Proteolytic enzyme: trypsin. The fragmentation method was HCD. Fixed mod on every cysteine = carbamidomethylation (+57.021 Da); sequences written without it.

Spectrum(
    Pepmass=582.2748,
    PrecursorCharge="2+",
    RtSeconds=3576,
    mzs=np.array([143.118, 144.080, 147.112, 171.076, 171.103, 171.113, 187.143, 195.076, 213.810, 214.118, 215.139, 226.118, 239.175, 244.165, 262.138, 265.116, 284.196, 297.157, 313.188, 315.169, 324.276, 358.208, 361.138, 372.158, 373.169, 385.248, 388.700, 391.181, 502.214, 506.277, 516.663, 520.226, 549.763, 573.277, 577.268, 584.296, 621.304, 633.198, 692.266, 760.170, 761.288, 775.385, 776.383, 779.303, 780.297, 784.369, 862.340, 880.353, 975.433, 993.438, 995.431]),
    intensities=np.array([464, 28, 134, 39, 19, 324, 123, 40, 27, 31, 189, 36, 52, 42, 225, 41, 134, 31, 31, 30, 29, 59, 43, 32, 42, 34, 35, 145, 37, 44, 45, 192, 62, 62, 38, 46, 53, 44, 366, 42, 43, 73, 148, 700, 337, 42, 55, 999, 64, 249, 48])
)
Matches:
1. GLLTSGDEEDK [0.99]
Mods: none
Formula: C47H78N12O22
Calculated mass: 1162.5354 Da
Explained intensity: 74%
Backbone bonds with an ion: 8 of 10
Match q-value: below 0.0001
Neutral mass: 1162.535 Da
Residues whose order the peaks leave open: G1-L2, G6-D7
What each peak is: 143.118 a2+, 147.112 y1+, 171.113 b2+, 187.143 int(LT-CO), 215.139 int(LT), 262.138 y2+, 284.196 b3+, 361.138 int(TSGD), 373.169 y3-H2O+, 385.248 b4+, 391.181 y3+, 502.214 y4-H2O+, 520.226 y4+, 573.277 precursor-H2O++, 692.266 y6+, 761.288 y7-H2O+, 779.303 y7+, 862.340 y8-H2O+, 880.353 y8+, 975.433 y9-H2O+, 993.438 y9+